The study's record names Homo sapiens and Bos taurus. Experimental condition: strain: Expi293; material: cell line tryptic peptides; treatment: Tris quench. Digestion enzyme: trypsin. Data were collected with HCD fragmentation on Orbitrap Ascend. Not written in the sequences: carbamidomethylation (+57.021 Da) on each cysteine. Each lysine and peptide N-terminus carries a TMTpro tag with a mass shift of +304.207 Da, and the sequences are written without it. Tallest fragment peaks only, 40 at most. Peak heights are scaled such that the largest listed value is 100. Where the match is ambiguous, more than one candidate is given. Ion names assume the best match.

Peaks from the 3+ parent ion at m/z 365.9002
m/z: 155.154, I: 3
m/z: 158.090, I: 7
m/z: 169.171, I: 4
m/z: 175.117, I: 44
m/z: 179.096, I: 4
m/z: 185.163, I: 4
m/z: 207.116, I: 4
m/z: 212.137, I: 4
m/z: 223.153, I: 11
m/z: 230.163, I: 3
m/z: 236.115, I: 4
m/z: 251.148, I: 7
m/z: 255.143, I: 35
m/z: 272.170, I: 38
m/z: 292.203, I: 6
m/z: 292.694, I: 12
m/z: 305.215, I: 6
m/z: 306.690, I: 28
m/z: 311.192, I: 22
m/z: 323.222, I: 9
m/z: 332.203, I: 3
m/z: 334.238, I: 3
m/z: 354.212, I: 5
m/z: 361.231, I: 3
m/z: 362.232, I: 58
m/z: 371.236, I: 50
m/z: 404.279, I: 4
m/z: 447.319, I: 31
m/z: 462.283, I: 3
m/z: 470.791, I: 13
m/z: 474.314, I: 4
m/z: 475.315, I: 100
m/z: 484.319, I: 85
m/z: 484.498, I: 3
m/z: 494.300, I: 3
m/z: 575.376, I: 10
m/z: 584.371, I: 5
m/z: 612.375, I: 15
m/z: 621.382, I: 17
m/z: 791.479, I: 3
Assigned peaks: y1 +R at 175.12 | y2 +P at 272.17 | y3 +V at 371.24 | y4 +I at 484.32 | y5 +H at 621.38 | y5(2+) at 311.19 | b1 +G at 362.23 | b2 +L at 475.32 | b3 +H at 612.38 | b3(2+) at 306.69 | y1-NH3 at 158.09 | y2-NH3 at 255.14 | y3-NH3 at 354.21 | a1 at 334.24 | a2 at 447.32 | LH-CO internal at 223.15 | LH internal at 251.15
Candidates, best first: {"GLHIVPR": 0.99}
Modified residues: only the fixed ones; Calculated monoisotopic mass: 1094.6885 Da; Precursor mass error: -8.9 ppm; Matched intensity: 83%; Cleavages seen: 6 of 6; Observed mass: 1094.679 Da; Order not shown by the fragments: none